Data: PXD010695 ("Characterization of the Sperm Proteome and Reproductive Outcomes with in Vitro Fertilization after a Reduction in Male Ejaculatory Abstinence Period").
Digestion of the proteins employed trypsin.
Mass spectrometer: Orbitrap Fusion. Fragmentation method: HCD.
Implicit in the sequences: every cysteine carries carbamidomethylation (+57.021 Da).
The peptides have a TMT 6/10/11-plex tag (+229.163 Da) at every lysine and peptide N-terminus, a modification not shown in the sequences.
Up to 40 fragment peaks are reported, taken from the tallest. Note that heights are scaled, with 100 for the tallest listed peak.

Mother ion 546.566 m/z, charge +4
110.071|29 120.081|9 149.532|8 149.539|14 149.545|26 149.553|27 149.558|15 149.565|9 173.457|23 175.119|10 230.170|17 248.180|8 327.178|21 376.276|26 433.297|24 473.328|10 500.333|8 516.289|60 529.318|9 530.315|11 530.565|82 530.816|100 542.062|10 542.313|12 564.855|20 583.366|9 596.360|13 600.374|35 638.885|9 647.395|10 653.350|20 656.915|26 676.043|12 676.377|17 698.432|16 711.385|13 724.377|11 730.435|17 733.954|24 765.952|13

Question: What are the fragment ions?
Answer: 110.071 (H immonium) | 175.119 (y1) | 230.170 (whole tag) | 327.178 (y6²⁺) | 500.333 (b5²⁺) | 516.289 (y5) | 529.318 (b3) | 530.565 (p-CH4SO⁴⁺) | 530.816 (p-CH4SO⁴⁺+i) | 542.062 (p-H2O⁴⁺) | 542.313 (p-NH3⁴⁺) | 564.855 (b6²⁺) | 600.374 (b7²⁺) | 653.350 (y6) | 656.915 (b8²⁺) | 730.435 (b9²⁺) | 765.952 (b10²⁺)

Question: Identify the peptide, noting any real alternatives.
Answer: VEAIKEALM(ox)AHGLGNR, probability 99%

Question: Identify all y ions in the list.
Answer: y1, y5 and y6.

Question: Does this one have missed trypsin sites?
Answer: The enzyme failed to cut after K5, giving a count of 1.

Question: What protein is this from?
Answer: Delta-aminolevulinic acid dehydratase (ALAD, P13716), residues 175 to 190.

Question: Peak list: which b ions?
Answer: b3, b5, b6, b7, b8, b9 and b10.